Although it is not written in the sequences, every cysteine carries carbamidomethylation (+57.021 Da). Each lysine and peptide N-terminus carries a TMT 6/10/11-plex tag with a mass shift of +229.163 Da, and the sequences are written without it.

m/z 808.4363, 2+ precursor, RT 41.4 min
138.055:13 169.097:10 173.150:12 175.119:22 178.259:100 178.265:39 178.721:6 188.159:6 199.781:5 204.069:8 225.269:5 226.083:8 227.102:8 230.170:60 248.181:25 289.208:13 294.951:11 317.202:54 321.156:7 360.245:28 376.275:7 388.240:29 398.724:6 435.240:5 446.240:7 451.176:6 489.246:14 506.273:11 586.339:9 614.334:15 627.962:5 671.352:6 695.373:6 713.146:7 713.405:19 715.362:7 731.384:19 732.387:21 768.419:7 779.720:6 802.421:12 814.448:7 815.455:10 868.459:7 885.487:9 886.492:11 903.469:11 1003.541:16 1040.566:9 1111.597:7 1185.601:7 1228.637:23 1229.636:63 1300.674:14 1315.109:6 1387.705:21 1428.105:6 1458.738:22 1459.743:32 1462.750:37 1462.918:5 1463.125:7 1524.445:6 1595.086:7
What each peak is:
175.12  y1
230.17  tag ion
289.21  a1
317.20  b1
321.16  y2-NH3
360.25  a2
388.24  b2
489.25  y4-NH3
506.27  y4
586.34  a4
614.33  b4
713.41  b5
731.38  y7
802.42  y8
814.45  b6
885.49  b7
903.47  y9
1228.64  y12
Proposed sequence: SAPEVTAPGAPAYR, probability 99%
Modifications: only the fixed ones
Calculated mass: 1614.8569 Da
Bonds covered: 8 of 13
Observed mass: 1614.858 Da

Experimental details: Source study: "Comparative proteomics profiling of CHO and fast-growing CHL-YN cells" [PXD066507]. Taxon: Cricetulus griseus. Recorded for this sample: tmt channels: CHO-K1-IgG cells, CHL-YN-IgG cells, lung tissue (triplicates); fraction: 23. Peptides were generated by digestion with trypsin. Setup: Orbitrap Fusion Lumos, HCD.